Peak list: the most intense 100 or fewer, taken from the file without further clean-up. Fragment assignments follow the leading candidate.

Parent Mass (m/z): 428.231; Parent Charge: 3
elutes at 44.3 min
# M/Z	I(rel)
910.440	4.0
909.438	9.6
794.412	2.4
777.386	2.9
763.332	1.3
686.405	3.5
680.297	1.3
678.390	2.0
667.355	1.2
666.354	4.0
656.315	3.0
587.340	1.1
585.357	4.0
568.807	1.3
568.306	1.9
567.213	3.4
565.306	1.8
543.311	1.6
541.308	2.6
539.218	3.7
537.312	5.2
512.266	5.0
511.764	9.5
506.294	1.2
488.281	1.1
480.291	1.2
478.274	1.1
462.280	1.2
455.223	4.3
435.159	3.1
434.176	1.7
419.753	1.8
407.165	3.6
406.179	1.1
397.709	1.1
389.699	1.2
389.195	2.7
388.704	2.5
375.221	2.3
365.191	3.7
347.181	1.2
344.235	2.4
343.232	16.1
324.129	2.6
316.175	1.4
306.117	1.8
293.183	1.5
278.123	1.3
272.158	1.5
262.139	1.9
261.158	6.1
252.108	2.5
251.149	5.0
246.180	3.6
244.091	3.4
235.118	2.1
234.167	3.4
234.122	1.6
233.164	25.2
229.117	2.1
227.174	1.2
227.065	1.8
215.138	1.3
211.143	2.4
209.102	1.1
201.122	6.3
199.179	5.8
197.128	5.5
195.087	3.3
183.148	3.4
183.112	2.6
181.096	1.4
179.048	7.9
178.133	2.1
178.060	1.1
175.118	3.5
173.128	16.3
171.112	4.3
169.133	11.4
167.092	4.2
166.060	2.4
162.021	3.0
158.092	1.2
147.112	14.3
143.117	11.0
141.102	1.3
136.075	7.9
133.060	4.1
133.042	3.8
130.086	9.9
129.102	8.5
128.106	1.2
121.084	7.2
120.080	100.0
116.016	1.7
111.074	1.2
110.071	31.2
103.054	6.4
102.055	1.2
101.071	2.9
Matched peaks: y1 +K 147.112, y2 +V 246.180, y3 +P 343.232, y4 +H 480.291, y5 +G 537.312, y6 +E 666.354, y7 +Q 794.412, y7^2+ 397.709, y8 +D 909.438, y8^2+ 455.223, y9^2+ +I 511.764, y10^2+ +L 568.306, b2 +FL 261.158, y1-18 129.102, y1-17 130.086, y4-18 462.280, y7-17 777.386, y7-18^2+ 388.704, y7-17^2+ 389.195, a2 233.164, internal GH-28 167.092, internal PV-28 169.133, internal GH 195.087, internal PV 197.128, internal LI-28 199.179, internal ID-28 201.122, internal LI 227.174, internal ID 229.117, internal HP 235.118, internal DQ 244.091, internal EGH-18 306.117, internal EGH 324.129, immonium Q 101.071, immonium E 102.055, immonium H 110.071, immonium F 120.080, immonium H 13C 111.074, immonium F 13C 121.084, a2 13C 234.167, y3 13C 344.235, y7-17^2+ 13C 389.699, y9^2+ 13C 512.266, y10^2+ 13C 568.807, y6 13C 667.355, y8 13C 910.440
Sequence: FLIDQEGHPVK - confident
PTMs: none
Theoretical neutral mass: 1281.6717 Da
Share of listed intensity explained: 68%
Protein: Glutathione peroxidase (Bm5237, A0A4E9FJY0)
Location: 153-163
Neutral mass: 1281.671 Da
Residues the ladder does not order: none

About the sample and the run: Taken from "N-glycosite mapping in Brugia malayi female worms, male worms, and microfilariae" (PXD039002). Origin (species): Brugia malayi. Sample details: material: microfilariae; time: microfilariae; treatment: PNGase F deglycosylation in 18O water; extract: total tryptic peptides (no enrichment). Protease used: trypsin. Instrument used: Q Exactive. Fragmentation used: HCD.